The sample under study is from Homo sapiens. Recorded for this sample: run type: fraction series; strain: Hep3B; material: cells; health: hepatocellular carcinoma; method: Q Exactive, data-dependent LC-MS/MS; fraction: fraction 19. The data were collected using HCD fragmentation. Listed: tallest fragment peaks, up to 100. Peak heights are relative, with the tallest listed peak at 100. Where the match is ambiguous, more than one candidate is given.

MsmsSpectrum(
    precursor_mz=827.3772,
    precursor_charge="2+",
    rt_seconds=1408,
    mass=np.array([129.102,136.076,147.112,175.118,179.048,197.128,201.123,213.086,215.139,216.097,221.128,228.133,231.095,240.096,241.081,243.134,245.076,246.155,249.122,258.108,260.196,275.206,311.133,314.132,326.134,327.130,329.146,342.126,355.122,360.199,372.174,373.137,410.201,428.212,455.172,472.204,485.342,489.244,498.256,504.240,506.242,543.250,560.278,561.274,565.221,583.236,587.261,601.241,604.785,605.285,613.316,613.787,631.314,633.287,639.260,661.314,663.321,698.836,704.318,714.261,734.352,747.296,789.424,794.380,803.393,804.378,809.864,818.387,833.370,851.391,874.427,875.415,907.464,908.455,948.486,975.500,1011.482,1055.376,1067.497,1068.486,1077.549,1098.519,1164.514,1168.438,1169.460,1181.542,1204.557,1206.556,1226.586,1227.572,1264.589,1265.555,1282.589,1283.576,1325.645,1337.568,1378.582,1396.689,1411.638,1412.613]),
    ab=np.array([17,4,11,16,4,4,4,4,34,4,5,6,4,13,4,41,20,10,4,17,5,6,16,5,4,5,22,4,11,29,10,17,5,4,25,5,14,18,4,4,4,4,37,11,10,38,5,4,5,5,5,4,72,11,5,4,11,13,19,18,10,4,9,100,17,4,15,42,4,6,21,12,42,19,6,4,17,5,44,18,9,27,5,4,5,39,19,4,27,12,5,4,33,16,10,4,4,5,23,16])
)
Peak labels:
imm. Y	136.076
y1	175.118
internal ET-18	213.086
a2	215.139
internal TN	216.097
internal ET	231.095
internal AEG-18	240.096
b2	243.134
internal AEG	258.108
internal AAEG	329.146
y3	360.199
b3	372.174
y4	489.244
y5-17	543.250
y5	560.278
b5	587.261
y6-18	613.316
y6	631.314
y11-17^2	633.287
b6	747.296
y7	794.380
p-18^2	818.387
y8	907.464
y9	1067.497
y10-17	1164.514
y10	1181.542
y11-18	1264.589
y11-17	1265.555
y11	1282.589
y12	1411.638
ID: LEETNC(+57.02)LYAAEGQR (confidence 99%)
Molecular formula: C68H108N20O26S
Error: -4.0 ppm
Protein match: Cullin-4A (CUL4A, Q13619)
Organism: Homo sapiens
Residues the ladder does not order: L1-E2, G12-Q13